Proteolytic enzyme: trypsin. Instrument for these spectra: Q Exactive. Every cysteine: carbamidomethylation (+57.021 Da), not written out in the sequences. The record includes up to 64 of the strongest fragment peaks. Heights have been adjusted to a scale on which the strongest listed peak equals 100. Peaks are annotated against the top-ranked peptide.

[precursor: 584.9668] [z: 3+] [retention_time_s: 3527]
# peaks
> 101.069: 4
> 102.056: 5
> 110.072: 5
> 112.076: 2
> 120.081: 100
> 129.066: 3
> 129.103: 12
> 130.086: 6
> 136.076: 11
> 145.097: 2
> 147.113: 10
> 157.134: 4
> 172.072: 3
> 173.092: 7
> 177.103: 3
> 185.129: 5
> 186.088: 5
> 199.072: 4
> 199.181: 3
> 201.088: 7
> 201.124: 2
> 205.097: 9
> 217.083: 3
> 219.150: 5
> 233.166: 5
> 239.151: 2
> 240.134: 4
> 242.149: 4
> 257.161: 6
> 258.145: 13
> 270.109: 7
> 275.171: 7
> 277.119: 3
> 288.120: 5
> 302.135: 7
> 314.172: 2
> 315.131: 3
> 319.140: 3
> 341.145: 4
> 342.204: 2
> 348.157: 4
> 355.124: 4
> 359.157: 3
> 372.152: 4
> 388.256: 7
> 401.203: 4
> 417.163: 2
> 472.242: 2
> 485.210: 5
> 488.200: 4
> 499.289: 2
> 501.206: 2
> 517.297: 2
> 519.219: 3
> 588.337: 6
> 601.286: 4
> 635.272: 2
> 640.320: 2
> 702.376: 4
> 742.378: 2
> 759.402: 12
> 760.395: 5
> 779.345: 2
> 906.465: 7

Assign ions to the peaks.
y1 +K (147.113) | y2 +Q (275.171) | y3 +I (388.256) | y4 +E (517.297) | y5 +A (588.337) | y6 +N (702.376) | y7 +G (759.402) | y8 +F (906.465) | b2 +IA (185.129) | b4 +DT (401.203) | b5 +A (472.242) | b6 +E (601.286) | y1-H2O (129.103) | y1-NH3 (130.086) | y2-H2O (257.161) | y2-NH3 (258.145) | y4-H2O (499.289) | y7-NH3 (742.378) | a2 (157.134) | TA-CO internal (145.097) | GN internal (172.072) | TA internal (173.092) | FG-CO internal (177.103) | NA internal (186.088) | DT-H2O internal (199.072) | AE internal (201.088) | FG internal (205.097) | DT internal (217.083) | IQ internal (242.149) | ADT-H2O internal (270.109) | EF internal (277.119) | ADT internal (288.120) | TAE internal (302.135) | AEI internal (314.172) | NAE internal (315.131) | FGN internal (319.140) | AEF internal (348.157) | ADTA internal (359.157) | GNAE internal (372.152) | DTAE internal (417.163) | Imm-E (102.056) | Imm-F (120.081)

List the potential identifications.
IADTAEFVFGNAEIQK [99%]

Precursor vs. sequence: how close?
Computed m/z 584.9649, giving +3.2 ppm error.

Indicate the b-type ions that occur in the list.
b2, b4, b5 and b6.

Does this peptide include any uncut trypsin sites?
Zero.